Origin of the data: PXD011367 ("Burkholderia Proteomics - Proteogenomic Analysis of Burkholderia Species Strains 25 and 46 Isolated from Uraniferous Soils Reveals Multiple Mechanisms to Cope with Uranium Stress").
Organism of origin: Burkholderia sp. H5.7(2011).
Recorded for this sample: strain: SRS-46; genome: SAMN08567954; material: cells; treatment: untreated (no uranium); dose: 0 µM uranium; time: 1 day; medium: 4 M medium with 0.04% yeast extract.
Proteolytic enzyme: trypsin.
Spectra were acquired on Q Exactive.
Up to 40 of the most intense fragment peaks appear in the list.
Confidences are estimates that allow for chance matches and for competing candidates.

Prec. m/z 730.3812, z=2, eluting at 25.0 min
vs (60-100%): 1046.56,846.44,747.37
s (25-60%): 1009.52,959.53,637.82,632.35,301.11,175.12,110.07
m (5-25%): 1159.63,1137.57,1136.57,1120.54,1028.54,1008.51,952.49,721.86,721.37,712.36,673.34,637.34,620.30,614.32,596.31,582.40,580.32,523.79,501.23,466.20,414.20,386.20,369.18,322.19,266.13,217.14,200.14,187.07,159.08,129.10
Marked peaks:
y1 +R 175.12
y6 632.35
y7 +D 747.37
y8 +V 846.44
y9 +L 959.53
y10 +S 1046.56
y10²⁺ 523.79
y11 +I 1159.63
y11²⁺ 580.32
b2 +GE 187.07
b3 +N 301.11
b4 +I 414.20
b5 +S 501.23
b6 +L 614.32
y10-H2O 1028.54
b6-H2O 596.31
a2 159.08
a4 386.20
prec-H2O²⁺ 721.37
prec-NH3²⁺ 721.86
Possible sequences:
- GENISLVDGGSQKR, very strong, 99%
Modified residues: none | Molecular formula: C59H102N20O23 | Precursor error: +3.5 ppm | Bonds covered: 8 of 13 | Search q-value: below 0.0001 | Stretches of unproven order: G1-E2, G9-K13